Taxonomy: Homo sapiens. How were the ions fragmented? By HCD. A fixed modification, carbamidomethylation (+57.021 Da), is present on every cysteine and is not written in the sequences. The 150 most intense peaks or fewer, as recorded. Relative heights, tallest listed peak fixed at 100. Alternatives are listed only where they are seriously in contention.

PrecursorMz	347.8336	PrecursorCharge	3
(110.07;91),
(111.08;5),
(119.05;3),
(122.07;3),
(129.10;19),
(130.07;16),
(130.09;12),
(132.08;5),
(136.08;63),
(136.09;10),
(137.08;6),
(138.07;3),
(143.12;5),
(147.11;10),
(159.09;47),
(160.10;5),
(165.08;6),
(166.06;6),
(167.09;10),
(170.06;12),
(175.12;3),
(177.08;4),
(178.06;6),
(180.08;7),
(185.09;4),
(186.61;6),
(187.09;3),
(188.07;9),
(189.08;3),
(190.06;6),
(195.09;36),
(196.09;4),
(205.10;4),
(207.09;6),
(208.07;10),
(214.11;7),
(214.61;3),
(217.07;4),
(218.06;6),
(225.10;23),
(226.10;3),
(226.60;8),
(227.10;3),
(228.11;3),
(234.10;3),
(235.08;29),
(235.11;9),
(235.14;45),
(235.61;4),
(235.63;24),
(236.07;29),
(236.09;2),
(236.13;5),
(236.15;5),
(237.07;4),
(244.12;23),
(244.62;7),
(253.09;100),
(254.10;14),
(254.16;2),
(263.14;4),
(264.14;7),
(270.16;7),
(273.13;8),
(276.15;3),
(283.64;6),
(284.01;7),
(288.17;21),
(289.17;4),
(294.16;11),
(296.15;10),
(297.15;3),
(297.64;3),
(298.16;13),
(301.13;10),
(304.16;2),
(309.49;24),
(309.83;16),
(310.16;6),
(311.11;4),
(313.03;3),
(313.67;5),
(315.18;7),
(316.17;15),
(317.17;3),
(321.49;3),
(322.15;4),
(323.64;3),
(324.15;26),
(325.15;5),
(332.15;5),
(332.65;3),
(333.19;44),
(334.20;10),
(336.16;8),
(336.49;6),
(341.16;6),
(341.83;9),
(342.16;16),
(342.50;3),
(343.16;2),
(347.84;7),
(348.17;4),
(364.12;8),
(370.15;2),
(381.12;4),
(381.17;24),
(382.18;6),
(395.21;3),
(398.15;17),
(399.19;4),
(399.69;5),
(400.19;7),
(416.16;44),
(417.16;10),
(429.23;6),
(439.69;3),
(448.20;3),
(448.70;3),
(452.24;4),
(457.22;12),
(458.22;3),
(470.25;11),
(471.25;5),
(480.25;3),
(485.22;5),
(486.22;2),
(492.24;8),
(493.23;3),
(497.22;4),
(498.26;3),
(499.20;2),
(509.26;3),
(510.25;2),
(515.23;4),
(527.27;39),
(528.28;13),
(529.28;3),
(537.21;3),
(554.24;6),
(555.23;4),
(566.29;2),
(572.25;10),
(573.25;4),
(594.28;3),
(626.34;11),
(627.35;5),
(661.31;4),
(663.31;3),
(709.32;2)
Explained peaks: Imm-H at 110.07; Imm-H M+1 at 111.08; y1-H2O at 129.10; y1-NH3 at 130.09; Imm-Y at 136.08; Imm-Y M+1 at 137.08; y1 at 147.11; Imm-W at 159.09; Imm-W M+1 at 160.10; int. GH-CO at 167.09; int. GH at 195.09; int. GH M+1 at 196.09; a2 at 225.10; a2 M+1 at 226.10; b2-H2O at 235.08; int. YV-CO at 235.14; y3++ at 235.63; b2 at 253.09; b2 M+1 at 254.10; int. YV at 263.14; y4++ at 264.14; int. HY-CO at 273.13; int. VGH at 294.16; int. HW-CO at 296.15; int. HW-CO M+1 at 297.15; int. HY at 301.13; y7+++ at 309.49; y7+++ M+1 at 309.83; y7+++ M+2 at 310.16; y5++ at 313.67; y2-H2O at 315.18; y2-NH3 at 316.17; y2-NH3 M+1 at 317.17; int. HW at 324.15; int. HW M+1 at 325.15; y2 at 333.19; y2 M+1 at 334.20; parent-H2O+++ at 341.83; parent-NH3+++ at 342.16; parent-NH3+++ M+1 at 342.50; parent+++ at 347.84; parent+++ M+1 at 348.17; int. GHW at 381.17; y6++ at 395.21; b3-H2O at 398.15; b3 at 416.16; b3 M+1 at 417.16; b7++ at 448.20; b7++ M+1 at 448.70; y3-H2O at 452.24; int. HYVG at 457.22; int. HYVG M+1 at 458.22; y3 at 470.25; y3 M+1 at 471.25; b4-H2O at 497.22; y4-H2O at 509.26; b4 at 515.23; y4 at 527.27; y4 M+1 at 528.28; y4 M+2 at 529.28; b5-H2O at 554.24; b5 at 572.25; b5 M+1 at 573.25; y5 at 626.34; y5 M+1 at 627.35
Candidates:
1. DHYVGHWK (90%)
Molecular formula: C49H64N14O12
Precursor error: -3.7 ppm
Intensity explained: 68%